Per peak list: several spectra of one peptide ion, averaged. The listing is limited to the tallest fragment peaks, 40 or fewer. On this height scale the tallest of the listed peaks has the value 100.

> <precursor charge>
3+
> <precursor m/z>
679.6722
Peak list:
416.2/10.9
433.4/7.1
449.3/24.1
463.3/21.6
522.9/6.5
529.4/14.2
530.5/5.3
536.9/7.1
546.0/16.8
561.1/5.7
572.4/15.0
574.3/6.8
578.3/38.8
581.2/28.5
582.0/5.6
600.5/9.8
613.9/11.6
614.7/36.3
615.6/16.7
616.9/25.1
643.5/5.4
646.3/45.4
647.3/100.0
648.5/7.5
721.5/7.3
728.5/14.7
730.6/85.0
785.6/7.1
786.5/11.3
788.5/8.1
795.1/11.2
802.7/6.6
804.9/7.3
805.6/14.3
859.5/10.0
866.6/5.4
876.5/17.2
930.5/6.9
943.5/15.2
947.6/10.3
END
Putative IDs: {"[TMT6plex]-DAIAQGTGFAANLEC[Carbamidomethyl]NR": "secure, 99%"}
Monoisotopic mass: 2035.9948 Da
Identified fragments: 730.6 [b13++]; 578.3 [y4+]; 616.9 [b11++]; 449.3 [y3+]; 463.3 [b8-H2O++]; 876.5 [y7+]; 546.0 [b9++]; 943.5 [b8+]; 572.4 [b10-H2O++ or a4+]; 728.5 [b5+]; 805.6 [y6+]; 529.4 [b3+]; 795.1 [b14++]; 416.2 [b2+]; 947.6 [y8+]; 859.5 [y7-NH3+]; 600.5 [b4+]; 788.5 [y6-NH3+]; 721.5 [b13-H2O++]; 785.6 [b6+]; 536.9 [b9-H2O++]; 930.5 [y8-NH3+]; 802.7 [y15-H2O++]; 530.5 [b3+ iso1]

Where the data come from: The analysed material came from Zea mays. Ion dissociation was performed by CID. Low-resolution MS/MS; allow 0.5 m/z on fragment masses.